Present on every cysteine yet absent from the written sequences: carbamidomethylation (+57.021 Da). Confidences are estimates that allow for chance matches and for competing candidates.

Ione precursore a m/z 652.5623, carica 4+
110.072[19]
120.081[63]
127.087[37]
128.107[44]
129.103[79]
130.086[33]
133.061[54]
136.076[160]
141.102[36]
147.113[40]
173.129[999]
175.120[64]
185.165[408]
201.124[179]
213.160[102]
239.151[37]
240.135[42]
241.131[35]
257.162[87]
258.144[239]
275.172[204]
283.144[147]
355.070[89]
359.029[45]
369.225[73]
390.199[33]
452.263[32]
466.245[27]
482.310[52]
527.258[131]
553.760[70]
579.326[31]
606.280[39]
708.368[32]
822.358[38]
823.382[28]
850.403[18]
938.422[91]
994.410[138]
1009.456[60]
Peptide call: QQSEGLLYRARYFGDTDMYHR via the M+1 peak
Certainty: low
Assigned peaks: y1 = 175.120, y4 = 606.280, y6 = 822.358, y8 = 994.410, Imm-H = 110.072, Imm-F = 120.081, Imm-Y = 136.076

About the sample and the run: The specimen is from Homo sapiens. Fragmentation was done with HCD.